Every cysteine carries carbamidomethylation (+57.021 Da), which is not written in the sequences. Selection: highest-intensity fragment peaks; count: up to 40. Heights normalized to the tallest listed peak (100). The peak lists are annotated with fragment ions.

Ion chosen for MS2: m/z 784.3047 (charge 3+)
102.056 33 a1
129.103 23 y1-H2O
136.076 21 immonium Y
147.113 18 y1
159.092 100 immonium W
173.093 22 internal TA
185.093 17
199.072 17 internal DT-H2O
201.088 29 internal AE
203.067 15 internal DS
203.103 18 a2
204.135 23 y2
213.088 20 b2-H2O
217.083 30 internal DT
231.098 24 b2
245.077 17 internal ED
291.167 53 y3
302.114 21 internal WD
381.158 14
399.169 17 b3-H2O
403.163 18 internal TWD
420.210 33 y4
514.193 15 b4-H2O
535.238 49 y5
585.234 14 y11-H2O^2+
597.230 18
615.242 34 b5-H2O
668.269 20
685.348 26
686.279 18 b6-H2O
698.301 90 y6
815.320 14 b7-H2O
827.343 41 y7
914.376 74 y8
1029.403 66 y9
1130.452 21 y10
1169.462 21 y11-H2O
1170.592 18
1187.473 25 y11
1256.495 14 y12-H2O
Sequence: ETWDTAEEDSGTDSEYDESGK, high, 99%
Modified residues: none
Matched intensity: 90%
Bond coverage: 12 of 20
Protein match: Ubiquitin carboxyl-terminal hydrolase 47 (USP47, Q96K76)
Residues: 1004-1024
Precursor neutral mass: 2349.892 Da
Residues whose order the peaks leave open: E1-T2, W3-S10

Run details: Organism(s): Homo sapiens. Conditions of this sample: material: bladder tissue; method: LC-MS/MS, Q Exactive HF. The peptides result from digestion with trypsin. Fragmentation = HCD.